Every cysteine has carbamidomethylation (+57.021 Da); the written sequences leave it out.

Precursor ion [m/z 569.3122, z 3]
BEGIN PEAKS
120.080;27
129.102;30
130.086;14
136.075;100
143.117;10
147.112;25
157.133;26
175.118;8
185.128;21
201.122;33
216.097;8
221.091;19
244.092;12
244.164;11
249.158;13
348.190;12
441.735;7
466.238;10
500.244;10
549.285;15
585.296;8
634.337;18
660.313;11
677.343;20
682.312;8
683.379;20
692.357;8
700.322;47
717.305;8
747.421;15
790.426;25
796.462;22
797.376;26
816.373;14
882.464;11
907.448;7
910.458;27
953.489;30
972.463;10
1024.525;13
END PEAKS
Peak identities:
mz,ion
147.112,y1
683.379,y6
796.462,y7
585.296,b5
700.322,b6
797.376,b7
910.458,b8
129.102,y1-H2O
130.086,y1-NH3
201.122,y2-NH3
682.312,b6-H2O
882.464,a8
466.238,internal INTH
500.244,internal LRDD
Interpretation: AELRDDPIINTHLAK [90%]
Modified residues: none; Formula: C74H124N22O24; Theoretical neutral mass: 1704.9159 Da; Matched intensity: 38%; Backbone bonds with an ion: 6 of 14; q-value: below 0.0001; From protein: Proteasome 26S subunit, non-ATPase 11b (PSMD11, A0A671XNT5); Position in protein: 311-325; Protein's organism: Sparus aurata; Measured neutral mass: 1704.915 Da

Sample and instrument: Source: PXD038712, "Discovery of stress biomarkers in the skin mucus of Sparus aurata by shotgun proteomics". The sample was sourced from Sparus aurata. Sample conditions: material: skin mucus; treatment: hypoxia. The protease here was trypsin. The measurements were made on Q Exactive.